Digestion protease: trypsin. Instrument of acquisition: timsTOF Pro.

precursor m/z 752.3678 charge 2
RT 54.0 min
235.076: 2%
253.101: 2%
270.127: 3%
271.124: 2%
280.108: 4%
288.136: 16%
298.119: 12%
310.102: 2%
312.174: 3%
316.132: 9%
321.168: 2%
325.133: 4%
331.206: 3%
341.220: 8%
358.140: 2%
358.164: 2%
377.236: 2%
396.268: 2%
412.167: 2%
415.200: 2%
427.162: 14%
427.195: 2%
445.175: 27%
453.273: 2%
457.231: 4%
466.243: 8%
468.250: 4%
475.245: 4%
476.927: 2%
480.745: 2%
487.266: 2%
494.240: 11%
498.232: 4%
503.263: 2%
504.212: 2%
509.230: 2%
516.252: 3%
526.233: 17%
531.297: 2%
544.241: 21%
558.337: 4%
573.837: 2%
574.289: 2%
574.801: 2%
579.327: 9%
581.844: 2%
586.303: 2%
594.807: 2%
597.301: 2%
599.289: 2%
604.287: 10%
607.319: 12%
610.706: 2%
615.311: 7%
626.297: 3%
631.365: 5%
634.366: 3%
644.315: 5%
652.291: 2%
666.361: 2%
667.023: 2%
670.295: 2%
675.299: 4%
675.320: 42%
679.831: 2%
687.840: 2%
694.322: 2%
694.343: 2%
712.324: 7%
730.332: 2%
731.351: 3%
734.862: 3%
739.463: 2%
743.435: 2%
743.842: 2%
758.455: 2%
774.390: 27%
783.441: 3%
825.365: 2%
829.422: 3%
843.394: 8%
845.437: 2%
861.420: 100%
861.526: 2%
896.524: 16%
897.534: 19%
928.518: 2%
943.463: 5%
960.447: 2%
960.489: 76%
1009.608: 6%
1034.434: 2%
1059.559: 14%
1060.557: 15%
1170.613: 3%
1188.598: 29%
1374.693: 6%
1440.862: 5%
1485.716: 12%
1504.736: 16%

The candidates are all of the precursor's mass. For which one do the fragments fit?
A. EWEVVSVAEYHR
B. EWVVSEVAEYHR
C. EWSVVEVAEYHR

EWEVVSVAEYHR, candidate A. b and y ions with a match: 18 for A, 13 for B and 12 for C.

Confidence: 0.99
Labelled peaks: 288.136 = a2 | 298.119 = b2-H2O | 312.174 = y2 | 316.132 = b2 | 415.200 = WEV internal | 427.162 = b3-H2O | 445.175 = b3 | 457.231 = y3-H2O | 475.245 = y3 | 480.745 = y8++ | 526.233 = b4-H2O | 544.241 = b4 | 594.807 = y10++ | 604.287 = y4 | 675.320 = y5 | 687.840 = y11++ | 712.324 = b6-H2O | 730.332 = b6 | 743.842 = precursor-NH3++ | 774.390 = y6 | 829.422 = b7 | 861.420 = y7 | 943.463 = y8-NH3 | 960.489 = y8 | 1059.559 = y9 | 1060.557 = y9 iso1 | 1170.613 = y10-H2O | 1188.598 = y10 | 1374.693 = y11